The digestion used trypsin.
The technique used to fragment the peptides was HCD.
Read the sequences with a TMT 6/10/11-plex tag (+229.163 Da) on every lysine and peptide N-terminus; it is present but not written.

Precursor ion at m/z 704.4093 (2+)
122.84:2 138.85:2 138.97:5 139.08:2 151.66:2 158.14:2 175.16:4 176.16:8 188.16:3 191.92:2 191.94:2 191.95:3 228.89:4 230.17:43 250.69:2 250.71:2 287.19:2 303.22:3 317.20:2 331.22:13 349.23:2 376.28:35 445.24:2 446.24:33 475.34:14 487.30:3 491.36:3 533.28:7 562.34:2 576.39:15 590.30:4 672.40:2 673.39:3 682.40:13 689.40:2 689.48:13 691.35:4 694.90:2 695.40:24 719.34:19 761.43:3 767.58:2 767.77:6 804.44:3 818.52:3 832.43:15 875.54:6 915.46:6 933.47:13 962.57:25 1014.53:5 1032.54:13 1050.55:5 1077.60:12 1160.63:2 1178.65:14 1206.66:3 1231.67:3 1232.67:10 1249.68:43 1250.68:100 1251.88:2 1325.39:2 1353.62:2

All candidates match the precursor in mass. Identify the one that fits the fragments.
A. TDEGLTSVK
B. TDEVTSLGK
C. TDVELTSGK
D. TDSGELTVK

Choice D, TDSGELTVK.

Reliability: very high
Annotated peaks:
230.17  tag ion
303.22  a1
331.22  b1
376.28  y1
446.24  b2
475.34  y2
533.28  b3
576.39  y3
590.30  b4
689.48  y4
691.35  a5
695.40  parent-H2O++
719.34  b5
818.52  y5
832.43  b6
875.54  y6
915.46  b7-H2O
933.47  b7
962.57  y7
1014.53  b8-H2O
1032.54  b8
1077.60  y8